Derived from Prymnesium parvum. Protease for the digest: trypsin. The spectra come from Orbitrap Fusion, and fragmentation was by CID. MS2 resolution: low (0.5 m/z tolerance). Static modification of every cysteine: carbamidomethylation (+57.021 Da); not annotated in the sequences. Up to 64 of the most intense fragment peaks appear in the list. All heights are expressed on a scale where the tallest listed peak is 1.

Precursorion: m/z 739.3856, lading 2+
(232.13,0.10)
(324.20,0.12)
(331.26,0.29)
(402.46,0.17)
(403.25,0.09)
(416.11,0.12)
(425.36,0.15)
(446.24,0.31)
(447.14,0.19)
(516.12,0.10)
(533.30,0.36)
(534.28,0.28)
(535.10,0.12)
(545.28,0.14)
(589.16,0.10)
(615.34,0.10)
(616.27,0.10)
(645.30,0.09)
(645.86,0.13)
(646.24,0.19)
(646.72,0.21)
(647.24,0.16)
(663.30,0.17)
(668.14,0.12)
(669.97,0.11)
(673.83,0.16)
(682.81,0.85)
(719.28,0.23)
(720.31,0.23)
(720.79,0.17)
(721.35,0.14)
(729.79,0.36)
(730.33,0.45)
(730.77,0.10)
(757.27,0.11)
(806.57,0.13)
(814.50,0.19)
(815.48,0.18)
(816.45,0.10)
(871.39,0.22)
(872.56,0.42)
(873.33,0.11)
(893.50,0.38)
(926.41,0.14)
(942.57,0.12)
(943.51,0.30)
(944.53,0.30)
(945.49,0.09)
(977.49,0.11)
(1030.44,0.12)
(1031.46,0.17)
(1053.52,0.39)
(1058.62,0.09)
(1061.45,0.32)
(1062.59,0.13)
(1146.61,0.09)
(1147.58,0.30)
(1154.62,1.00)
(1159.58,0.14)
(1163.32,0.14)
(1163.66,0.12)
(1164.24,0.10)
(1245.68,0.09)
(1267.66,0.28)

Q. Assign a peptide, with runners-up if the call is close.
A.
#1 LPITCSNFVDLAK (prob. 0.99)

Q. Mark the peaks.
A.
mz,ion
331.26,y3
446.24,y4
545.28,y5
806.57,y7
893.50,y8
1053.52,y9
1154.62,y10
1267.66,y11
682.81,y12++
324.20,b3
425.36,b4
1147.58,b10
730.33,precursor-H2O++

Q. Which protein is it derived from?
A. Peptidyl-prolyl cis-trans isomerase (AB1Y20_016250, A0AB34IET4), residues 60 to 72.

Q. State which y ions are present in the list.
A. y3, y4, y5, y7, y8, y9, y10, y11 and y12.

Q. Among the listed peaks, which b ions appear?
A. b3, b4 and b10.